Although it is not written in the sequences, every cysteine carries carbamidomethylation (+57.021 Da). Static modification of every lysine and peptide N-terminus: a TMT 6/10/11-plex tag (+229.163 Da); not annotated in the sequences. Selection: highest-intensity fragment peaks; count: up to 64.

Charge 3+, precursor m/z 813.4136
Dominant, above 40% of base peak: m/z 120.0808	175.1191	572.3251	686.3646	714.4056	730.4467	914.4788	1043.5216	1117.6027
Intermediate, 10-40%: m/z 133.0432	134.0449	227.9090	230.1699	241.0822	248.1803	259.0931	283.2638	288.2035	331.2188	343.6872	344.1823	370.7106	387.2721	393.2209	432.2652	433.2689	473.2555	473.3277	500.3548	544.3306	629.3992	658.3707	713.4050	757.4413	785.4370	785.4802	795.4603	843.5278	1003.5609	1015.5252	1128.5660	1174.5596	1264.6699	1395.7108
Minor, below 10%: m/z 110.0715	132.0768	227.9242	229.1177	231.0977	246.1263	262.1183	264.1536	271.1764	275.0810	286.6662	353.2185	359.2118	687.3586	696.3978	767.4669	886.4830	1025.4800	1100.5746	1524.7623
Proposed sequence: ENVNVEEMFNCITELVLR (prob. 0.99)
PTMs: only the fixed ones
Theoretical neutral mass: 2437.2184 Da
Error: +0.2 ppm
Matched intensity: 72%
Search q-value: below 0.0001
Protein match: Ras-related protein Rab-35 (RAB35, Q15286)
Position in protein: 153-170
Taxon: Homo sapiens
Residues whose order the peaks leave open: none
Peaks accounted for: 120.0808 immonium F | 133.0432 immonium C(cam) | 175.1191 y1+ | 229.1177 int(VE) | 230.1699 whole tag | 231.0977 int(TE) | 241.0822 int(EE-H2O) | 259.0931 int(EE) | 262.1183 int(FN) | 271.1764 y2-NH3+ | 275.0810 int(NC) | 288.2035 y2+ | 331.2188 a1+ | 344.1823 int(ITE) | 359.2118 b1+ | 387.2721 y3+ | 473.2555 b2+ | 500.3548 y4+ | 544.3306 a3+ | 572.3251 b3+ | 629.3992 y5+ | 658.3707 a4+ | 686.3646 b4+ | 730.4467 y6+ | 757.4413 a5+ | 785.4370 b5+ | 843.5278 y7+ | 886.4830 a6+ | 914.4788 b6+ | 1003.5609 y8+ | 1015.5252 a7+ | 1043.5216 b7+ | 1100.5746 y9-NH3+ | 1117.6027 y9+ | 1174.5596 b8+ | 1264.6699 y10+ | 1395.7108 y11+ | 1524.7623 y12+

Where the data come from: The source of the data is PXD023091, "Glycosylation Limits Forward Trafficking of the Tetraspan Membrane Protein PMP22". The sample analysed here came from Homo sapiens. The study asks how N-glycosylation and ER quality control factors limit plasma membrane trafficking of PMP22 and its Charcot-Marie-Tooth disease variants. Myc-tagged wild type, glycosylation-deficient N41Q and unstable L16P PMP22 were expressed in HEK293 cells and co-immunoprecipitated with anti-myc beads; interacting proteins were quantified by TMT 6-plex against mock (untagged) controls. The sample: strain: HEK293; material: cell lysate; treatment: anti-myc co-immunoprecipitation (PMP22 bait); extract: anti-myc immunoprecipitate; method: TMT 6-plex, MudPIT LC-MS/MS. The peptides result from digestion with trypsin. The fragments were produced by HCD.